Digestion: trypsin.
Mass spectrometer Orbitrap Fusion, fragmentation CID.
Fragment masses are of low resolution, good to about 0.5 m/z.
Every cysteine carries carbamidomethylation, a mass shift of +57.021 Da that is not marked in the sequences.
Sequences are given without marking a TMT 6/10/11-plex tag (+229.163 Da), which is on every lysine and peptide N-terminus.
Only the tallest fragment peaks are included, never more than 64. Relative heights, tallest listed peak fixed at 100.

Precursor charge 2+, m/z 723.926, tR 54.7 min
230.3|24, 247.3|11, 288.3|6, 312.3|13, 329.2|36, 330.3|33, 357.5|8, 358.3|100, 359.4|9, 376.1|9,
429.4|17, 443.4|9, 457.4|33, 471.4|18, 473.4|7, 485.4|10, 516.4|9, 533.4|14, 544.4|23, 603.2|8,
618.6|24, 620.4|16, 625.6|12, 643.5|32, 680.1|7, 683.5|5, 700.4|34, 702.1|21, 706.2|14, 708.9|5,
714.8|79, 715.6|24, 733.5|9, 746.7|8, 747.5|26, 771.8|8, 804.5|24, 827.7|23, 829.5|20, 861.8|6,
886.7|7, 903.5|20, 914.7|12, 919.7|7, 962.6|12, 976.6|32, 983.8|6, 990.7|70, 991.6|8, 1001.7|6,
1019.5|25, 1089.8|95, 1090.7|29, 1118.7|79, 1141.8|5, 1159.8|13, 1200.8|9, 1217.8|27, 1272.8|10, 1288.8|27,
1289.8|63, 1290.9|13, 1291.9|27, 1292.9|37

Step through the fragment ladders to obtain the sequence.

The precursor's neutral mass is 1445.837 Da, given m/z 723.926 and charge 2+.

From the C-terminus, the y series, with water plus one proton (19.018) as its origin:
y2 288.3: +269.3 = maybe L/I + R; order not shown
y? 533.4: +245.1 = maybe M + N; order not shown
y? 620.4: +87.0 = S
y? 733.5: +113.1 = L/I
y? 804.5: +71.0 = A
y? 903.5: +99.0 = V
y? 990.7: +87.2 = S
y? 1089.8: +99.1 = V
Final y -> MH+: 357.0 = Q with the terminal +229.16

From the N-terminus, the b series, with one proton (1.007) as its origin:
b1 358.3: +357.3 = Q with the terminal +229.16
b2 457.4: +99.1 = V
b3 544.4: +87.0 = S
b4 643.5: +99.1 = V
b6 827.7: +184.2 = maybe A + L/I, or P + S; order not shown
b7 914.7: +87.0 = S
b8 1001.7: +87.0 = S
b10 1159.8: +158.1 = maybe A + S, or G + T; order not shown
b11 1272.8: +113.0 = L/I
Between the last b ion and the whole peptide (MH+ - H2O): 156.0 = R

Together the steps give QVSVALSS[158.1 Da]LR, with each open stretch written as its mass. I and L are not distinguished.

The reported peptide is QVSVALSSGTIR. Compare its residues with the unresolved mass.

The gap of 158.1 is GT, calculated 158.069.
Total: 1445.840 Da calculated, 1445.837 Da from the precursor.

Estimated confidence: 99%
Peak identities: 288.3 = y2, 533.4 = y5, 620.4 = y6, 733.5 = y7, 804.5 = y8, 903.5 = y9, 990.7 = y10, 1089.8 = y11, 358.3 = b1, 457.4 = b2, 544.4 = b3, 643.5 = b4, 827.7 = b6, 914.7 = b7, 1001.7 = b8, 1159.8 = b10, 1272.8 = b11, 603.2 = y6-NH3, 625.6 = b4-H2O, 983.8 = b8-H2O, 1141.8 = b10-H2O, 429.4 = a2, 516.4 = a3 or y5-NH3, 714.8 = precursor-H2O(2+), 359.4 = b1 iso1, 991.6 = y10 iso1, 1090.7 = y11 iso1